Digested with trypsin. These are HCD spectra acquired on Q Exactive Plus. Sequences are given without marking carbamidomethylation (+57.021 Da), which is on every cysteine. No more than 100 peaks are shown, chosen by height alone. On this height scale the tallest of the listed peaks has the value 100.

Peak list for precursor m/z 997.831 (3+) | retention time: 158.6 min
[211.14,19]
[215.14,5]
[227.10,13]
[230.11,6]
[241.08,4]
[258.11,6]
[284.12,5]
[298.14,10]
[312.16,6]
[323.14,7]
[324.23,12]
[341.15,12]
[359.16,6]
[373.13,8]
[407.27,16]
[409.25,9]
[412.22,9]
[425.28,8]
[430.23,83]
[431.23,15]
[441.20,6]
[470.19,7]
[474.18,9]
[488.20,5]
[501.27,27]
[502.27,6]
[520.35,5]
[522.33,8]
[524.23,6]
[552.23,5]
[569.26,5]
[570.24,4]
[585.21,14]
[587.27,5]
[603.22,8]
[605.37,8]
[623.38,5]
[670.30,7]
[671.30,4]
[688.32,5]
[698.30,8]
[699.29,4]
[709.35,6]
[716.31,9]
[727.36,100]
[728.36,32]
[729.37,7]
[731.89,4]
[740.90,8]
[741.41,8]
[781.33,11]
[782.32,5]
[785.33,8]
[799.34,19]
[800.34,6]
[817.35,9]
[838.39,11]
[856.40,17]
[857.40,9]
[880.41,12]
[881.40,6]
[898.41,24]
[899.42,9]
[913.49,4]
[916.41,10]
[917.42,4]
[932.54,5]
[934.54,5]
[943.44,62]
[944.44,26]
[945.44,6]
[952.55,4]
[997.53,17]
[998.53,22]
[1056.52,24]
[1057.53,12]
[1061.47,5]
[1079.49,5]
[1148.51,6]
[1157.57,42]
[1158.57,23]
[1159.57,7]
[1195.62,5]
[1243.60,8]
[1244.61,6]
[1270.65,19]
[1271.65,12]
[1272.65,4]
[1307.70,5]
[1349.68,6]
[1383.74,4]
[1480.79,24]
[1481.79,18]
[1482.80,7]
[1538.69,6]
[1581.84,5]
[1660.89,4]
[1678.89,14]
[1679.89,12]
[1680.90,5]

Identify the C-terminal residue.
Lysine (K).

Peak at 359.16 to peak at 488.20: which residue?
Observed difference: 129.04. Matching residue: glutamate (E). Residue mass: 129.04.

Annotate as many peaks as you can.
211.14 -> int(PL) | 215.14 -> int(LT) | 227.10 -> int(EP) | 230.11 -> int(TQ) | 258.11 -> int(QE) | 284.12 -> int(PEG) | 298.14 -> int(PEA) | 324.23 -> int(PLL) | 341.15 -> b3-H2O | 359.16 -> b3 | 373.13 -> int(QEN(+0.98)) | 409.25 -> int(PTPL) | 412.22 -> y4-H2O | 425.28 -> int(TPLL) | 430.23 -> y4 | 431.23 -> y4+i | 470.19 -> b4-H2O | 474.18 -> int(TQEN(+0.98)) | 488.20 -> b4 | 501.27 -> y5 | 502.27 -> y5+i | 522.33 -> int(PTPLL) | 524.23 -> int(PEAPE) | 585.21 -> b5-H2O | 603.22 -> b5 | 688.32 -> a6 | 698.30 -> b6-H2O | 709.35 -> y7-H2O | 716.31 -> b6 | 727.36 -> y7 | 728.36 -> y7+i | 729.37 -> y7+2i | 731.89 -> y14-H2O²⁺ | 740.90 -> y14²⁺ | 799.34 -> b7-H2O | 800.34 -> b7-H2O+i | 817.35 -> b7 | 838.39 -> y8-H2O | 856.40 -> y8 | 857.40 -> y8+i | 898.41 -> b8-H2O | 899.42 -> b8-H2O+i | 913.49 -> y17²⁺ | 943.44 -> y9 | 944.44 -> y9+i | 945.44 -> y9+2i | 1056.52 -> y10 | 1057.53 -> y10+i | 1061.47 -> b9-H2O | 1079.49 -> b9 | 1148.51 -> b10-H2O | 1157.57 -> y11 | 1158.57 -> y11+i | 1159.57 -> y11+2i | 1270.65 -> y12 | 1271.65 -> y12+i | 1272.65 -> y12+2i | 1383.74 -> y13 | 1480.79 -> y14 | 1481.79 -> y14+i | 1482.80 -> y14+2i | 1581.84 -> y15 | 1660.89 -> y16-H2O | 1678.89 -> y16 | 1679.89 -> y16+i

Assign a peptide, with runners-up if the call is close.
1. ETQEN(+0.98)LTVYSFPTPLLTLSEPEAPEGK: 0.99

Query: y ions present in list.
y4, y5, y7, y8, y9, y10, y11, y12, y13, y14, y15, y16 and y17.